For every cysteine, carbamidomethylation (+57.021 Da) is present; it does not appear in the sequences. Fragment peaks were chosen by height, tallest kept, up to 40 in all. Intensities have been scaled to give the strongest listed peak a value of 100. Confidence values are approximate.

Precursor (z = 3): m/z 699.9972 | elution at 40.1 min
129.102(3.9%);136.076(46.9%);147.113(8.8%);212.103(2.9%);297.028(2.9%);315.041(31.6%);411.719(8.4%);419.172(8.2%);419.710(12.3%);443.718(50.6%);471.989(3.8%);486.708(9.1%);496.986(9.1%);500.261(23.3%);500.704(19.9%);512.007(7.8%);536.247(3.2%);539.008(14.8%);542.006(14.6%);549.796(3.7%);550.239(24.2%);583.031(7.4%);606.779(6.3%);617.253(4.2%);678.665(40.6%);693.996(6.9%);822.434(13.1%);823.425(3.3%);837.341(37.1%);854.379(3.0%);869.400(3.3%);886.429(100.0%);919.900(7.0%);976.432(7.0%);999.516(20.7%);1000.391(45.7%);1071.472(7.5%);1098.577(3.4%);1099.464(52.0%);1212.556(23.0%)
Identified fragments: 147.113 (y1), 886.429 (y7), 443.718 (y7++), 999.516 (y8), 500.261 (y8++), 1098.577 (y9), 549.796 (y9++), 617.253 (b5), 837.341 (b7), 419.172 (b7++), 1000.391 (b8), 500.704 (b8++), 1099.464 (b9), 550.239 (b9++), 1212.556 (b10), 606.779 (b10++), 854.379 (b14++), 919.900 (b15++), 976.432 (b16++), 129.102 (y1-H2O), 822.434 (y7-CH4SO), 869.400 (y7-NH3), 411.719 (y7-CH4SO++), 1071.472 (a9), 678.665 (parent-CH4SO+++), 693.996 (parent-H2O+++), 212.103 (int PN), 136.076 (immonium Y)
Peptide: REDESYGYVLPNHM[+15.9949]MLK - 0.80; else REDESYGYVLPNHMM[+15.9949]LK - 0.15
The peaks do not settle the modification site.
Source protein: Exosome complex component 10 (EXOSC10, Q01780)
Protein positions: 523-539
Precursor neutral mass: 2096.970 Da

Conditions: Organism: Homo sapiens. Enzyme: trypsin. The peptide ions were fragmented by HCD.